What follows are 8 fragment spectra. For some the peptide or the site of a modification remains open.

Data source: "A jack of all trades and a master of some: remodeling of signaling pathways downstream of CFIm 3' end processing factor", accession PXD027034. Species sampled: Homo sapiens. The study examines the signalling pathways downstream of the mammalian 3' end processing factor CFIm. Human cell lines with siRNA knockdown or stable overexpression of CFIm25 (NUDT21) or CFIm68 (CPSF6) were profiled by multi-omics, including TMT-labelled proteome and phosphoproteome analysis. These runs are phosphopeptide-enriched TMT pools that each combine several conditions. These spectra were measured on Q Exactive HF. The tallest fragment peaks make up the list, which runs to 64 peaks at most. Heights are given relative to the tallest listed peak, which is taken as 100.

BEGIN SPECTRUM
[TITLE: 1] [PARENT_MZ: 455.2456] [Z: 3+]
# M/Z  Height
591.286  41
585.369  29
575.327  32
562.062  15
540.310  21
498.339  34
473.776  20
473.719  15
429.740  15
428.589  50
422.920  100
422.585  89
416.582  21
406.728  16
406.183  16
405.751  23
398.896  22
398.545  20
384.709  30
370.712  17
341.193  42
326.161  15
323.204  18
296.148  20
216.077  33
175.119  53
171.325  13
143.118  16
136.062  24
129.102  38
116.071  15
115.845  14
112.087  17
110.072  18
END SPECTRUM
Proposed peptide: none found
Measured neutral mass: 1362.715 Da

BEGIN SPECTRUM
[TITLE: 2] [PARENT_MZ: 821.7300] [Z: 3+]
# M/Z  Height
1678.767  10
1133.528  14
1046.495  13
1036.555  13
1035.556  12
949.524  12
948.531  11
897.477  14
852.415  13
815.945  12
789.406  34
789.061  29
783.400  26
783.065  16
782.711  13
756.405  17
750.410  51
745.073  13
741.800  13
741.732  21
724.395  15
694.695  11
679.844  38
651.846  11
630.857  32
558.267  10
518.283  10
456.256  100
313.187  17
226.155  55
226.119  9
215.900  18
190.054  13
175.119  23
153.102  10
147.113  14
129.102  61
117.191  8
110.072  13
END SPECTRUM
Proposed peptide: unassigned
Measured neutral mass: 2462.168 Da

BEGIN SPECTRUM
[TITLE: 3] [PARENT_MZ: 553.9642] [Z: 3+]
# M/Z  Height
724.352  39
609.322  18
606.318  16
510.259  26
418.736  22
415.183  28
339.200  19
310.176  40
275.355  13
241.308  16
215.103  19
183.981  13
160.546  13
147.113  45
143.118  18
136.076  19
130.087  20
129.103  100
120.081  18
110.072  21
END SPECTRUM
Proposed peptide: unknown
Measured neutral mass: 1658.871 Da

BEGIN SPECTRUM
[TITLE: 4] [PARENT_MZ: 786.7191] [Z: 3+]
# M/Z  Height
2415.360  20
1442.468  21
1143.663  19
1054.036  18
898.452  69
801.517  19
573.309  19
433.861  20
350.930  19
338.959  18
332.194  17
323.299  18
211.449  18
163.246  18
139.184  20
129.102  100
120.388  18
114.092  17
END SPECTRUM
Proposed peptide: unassigned
Measured neutral mass: 2357.135 Da

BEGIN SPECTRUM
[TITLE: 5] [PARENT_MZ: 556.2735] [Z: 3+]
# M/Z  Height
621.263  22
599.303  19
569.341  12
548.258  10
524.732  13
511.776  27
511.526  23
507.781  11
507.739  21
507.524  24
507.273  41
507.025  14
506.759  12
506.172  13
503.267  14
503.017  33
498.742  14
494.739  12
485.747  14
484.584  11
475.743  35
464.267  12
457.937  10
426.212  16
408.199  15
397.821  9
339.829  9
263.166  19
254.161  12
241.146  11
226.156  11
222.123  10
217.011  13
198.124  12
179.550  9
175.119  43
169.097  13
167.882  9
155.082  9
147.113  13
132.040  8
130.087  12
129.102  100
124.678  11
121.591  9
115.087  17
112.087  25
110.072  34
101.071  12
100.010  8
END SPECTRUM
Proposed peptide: no confident match
Measured neutral mass: 1665.799 Da

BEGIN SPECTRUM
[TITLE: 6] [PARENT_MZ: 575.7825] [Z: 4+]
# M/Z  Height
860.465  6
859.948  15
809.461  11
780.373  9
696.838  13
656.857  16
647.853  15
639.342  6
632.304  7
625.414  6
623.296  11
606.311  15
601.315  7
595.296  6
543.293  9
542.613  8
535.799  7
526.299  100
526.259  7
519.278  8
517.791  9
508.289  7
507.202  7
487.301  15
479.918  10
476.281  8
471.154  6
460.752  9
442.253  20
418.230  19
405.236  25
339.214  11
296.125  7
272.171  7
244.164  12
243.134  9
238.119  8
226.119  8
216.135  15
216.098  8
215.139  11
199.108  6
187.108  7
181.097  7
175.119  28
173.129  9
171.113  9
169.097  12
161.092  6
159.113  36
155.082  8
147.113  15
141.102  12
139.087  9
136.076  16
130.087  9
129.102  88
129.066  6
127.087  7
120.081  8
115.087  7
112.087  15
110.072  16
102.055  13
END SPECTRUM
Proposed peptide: unassigned
Measured neutral mass: 2299.101 Da

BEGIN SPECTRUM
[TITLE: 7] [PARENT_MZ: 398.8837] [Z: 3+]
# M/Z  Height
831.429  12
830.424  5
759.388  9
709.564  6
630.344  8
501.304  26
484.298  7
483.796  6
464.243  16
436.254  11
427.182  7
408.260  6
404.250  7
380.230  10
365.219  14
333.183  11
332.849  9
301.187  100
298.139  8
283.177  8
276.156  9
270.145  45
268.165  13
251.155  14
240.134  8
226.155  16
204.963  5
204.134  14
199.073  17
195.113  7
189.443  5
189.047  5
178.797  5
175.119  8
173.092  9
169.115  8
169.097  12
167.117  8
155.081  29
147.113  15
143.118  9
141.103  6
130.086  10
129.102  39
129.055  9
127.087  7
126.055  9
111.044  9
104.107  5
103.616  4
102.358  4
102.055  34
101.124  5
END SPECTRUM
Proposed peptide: unassigned
Measured neutral mass: 1193.629 Da

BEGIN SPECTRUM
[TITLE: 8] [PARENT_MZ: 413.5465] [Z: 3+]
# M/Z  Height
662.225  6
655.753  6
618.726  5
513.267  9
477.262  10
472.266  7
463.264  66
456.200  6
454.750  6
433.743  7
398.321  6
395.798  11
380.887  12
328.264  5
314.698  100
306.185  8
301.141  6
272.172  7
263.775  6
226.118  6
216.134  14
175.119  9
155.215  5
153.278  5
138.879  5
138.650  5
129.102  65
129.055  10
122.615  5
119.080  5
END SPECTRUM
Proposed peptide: no reliable match
Measured neutral mass: 1237.618 Da